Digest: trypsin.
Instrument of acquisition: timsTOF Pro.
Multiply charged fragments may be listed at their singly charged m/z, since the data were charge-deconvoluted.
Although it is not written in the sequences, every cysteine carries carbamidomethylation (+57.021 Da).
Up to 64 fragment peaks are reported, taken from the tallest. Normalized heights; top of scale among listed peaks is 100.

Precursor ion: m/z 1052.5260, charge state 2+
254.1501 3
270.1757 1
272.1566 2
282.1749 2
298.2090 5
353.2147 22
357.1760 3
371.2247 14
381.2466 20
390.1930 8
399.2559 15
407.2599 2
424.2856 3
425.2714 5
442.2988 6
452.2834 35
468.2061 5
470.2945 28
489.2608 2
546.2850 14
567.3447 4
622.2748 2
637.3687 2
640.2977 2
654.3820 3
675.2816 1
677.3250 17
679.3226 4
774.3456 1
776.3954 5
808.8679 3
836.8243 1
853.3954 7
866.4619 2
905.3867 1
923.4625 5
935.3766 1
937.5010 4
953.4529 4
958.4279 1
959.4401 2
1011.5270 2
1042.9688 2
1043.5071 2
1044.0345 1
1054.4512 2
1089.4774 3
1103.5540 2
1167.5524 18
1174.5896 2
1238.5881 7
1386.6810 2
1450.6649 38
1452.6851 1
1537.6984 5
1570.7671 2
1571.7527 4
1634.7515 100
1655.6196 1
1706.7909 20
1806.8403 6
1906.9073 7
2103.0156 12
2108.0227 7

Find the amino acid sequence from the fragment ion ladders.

The precursor is at m/z 1052.5260, its charge is 2+, and its neutral mass is 2103.037 Da.

y series, read from the C-terminus, beginning at water plus a proton (19.018):
y(n) 390.1930: +371.1752 = a stretch that the mass alone does not identify
y(n) 489.2608: +99.0678 = V
y(n) 546.2850: +57.0242 = G
y(n) 677.3250: +131.0400 = M
y(n) 776.3954: +99.0704 = V
y(n) 923.4625: +147.0671 = F
y(n) 1167.5524: +244.0899 = a gap that fits M(+15.99) + P (order open)
y(n) 1238.5881: +71.0357 = A
y(n) 1450.6649: +212.0768 = a gap that fits D + P (order open)
y(n) 1537.6984: +87.0335 = S
y(n) 1634.7515: +97.0531 = P
y(n) 1806.8403: +172.0888 = a gap that fits A + T (order open)
The whole peptide (MH+) lies 297.20 above the last y ion, matching a stretch that the mass alone does not identify

The b-ion series, read from the N-terminus, with a start of 1.007 (one proton):
b(n) 298.2090: +297.2017 = a stretch that the mass alone does not identify
b(n) 399.2559: +101.0469 = T
b(n) 470.2945: +71.0386 = A
b(n) 567.3447: +97.0502 = P
b(n) 654.3820: +87.0373 = S
b(n) 866.4619: +212.0799 = a gap that fits D + P (order open)
b(n) 937.5010: +71.0391 = A

Putting the steps together: [gap 297.2017]TAPS[gap 212.0799]A[gap 244.0899]FVMGV[gap 371.1752]. This is not a full sequence.

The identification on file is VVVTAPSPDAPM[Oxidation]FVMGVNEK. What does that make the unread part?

- VVV: calculated 297.205, observed 297.2017
- PD: calculated 212.080, observed 212.0799
- PM[Oxidation]: calculated 244.088, observed 244.0899
- NEK: calculated 371.180, observed 371.1752
Peptide mass: 2103.038 Da (calculated).

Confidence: confident, 99%
Peak annotations:
* 390.19 = y3
* 489.26 = y4
* 546.29 = y5
* 677.33 = y6
* 776.40 = y7
* 923.46 = y8
* 1167.55 = y10
* 1238.59 = y11
* 1450.66 = y13
* 1537.70 = y14
* 1634.75 = y15
* 853.40 = y16^2
* 1806.84 = y17
* 953.45 = y18^2
* 298.21 = b3
* 399.26 = b4
* 470.29 = b5
* 567.34 = b6
* 654.38 = b7
* 866.46 = b9
* 937.50 = b10
* 1103.55 = y10-CH4SO
* 1174.59 = y11-CH4SO
* 808.87 = y15-H2O^2
* 381.25 = b4-H2O
* 452.28 = b5-H2O
* 442.30 = a5
* 1043.51 = parent-H2O^2
* 357.18 = internal-TAPS
* 371.22 = internal-VVTA
* 468.21 = internal-PSPDA
* 622.27 = internal-PM[Oxidation]FVM
* 675.28 = internal-PDAPM[Oxidation]F